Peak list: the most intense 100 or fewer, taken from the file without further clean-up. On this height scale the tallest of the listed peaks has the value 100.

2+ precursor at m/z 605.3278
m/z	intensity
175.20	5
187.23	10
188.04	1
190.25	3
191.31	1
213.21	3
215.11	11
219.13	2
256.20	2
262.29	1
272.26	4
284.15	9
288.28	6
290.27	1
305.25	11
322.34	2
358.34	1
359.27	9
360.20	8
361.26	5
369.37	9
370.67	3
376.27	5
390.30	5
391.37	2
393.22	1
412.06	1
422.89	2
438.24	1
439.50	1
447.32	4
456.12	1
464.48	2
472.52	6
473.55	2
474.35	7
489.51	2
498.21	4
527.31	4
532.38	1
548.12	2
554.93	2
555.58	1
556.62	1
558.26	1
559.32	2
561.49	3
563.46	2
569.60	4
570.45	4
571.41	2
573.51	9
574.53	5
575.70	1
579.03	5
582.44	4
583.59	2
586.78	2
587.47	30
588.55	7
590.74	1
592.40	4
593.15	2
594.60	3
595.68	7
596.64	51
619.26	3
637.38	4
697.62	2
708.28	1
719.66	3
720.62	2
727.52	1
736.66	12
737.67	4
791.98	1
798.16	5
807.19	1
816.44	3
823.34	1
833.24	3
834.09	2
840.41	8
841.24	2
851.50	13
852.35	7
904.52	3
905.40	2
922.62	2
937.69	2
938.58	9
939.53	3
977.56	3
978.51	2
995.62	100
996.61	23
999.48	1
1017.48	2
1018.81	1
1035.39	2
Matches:
#1 TLGSDYTLALR, very strong
Intensity explained: 55%
Bonds covered: 8 of 10
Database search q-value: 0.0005
Source protein: DUF4132 domain-containing protein (SAMN02745229_02635, A0A1M5ZTS7)
Residues: 775-785
Protein's organism: Butyrivibrio fibrisolvens
Neutral mass: 1208.641 Da
Matched peaks: 175.20 = y1, 187.23 = a2, 215.11 = b2, 272.26 = b3, 288.28 = y2, 359.27 = b4 or y3, 472.52 = y4, 473.55 = y4 M+1, 474.35 = b5, 554.93 = y10^2+, 573.51 = y5, 596.64 = parent-H2O^2+, 619.26 = b6-H2O, 637.38 = b6, 736.66 = y6, 737.67 = y6 M+1, 851.50 = y7 or b8, 904.52 = b9-H2O, 905.40 = b9-H2O M+1, 938.58 = y8, 939.53 = y8 M+1, 977.56 = y9-H2O, 978.51 = y9-H2O M+1, 995.62 = y9, 996.61 = y9 M+1

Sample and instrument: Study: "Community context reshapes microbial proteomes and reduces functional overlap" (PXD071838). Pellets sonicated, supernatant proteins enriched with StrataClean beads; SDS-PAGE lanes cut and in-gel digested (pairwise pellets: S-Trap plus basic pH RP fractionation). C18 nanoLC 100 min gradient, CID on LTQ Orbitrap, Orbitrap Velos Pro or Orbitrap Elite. The peptides come from proteins digested with trypsin. The method of fragmentation was CID. Fragment masses are of low resolution, good to about 0.5 m/z.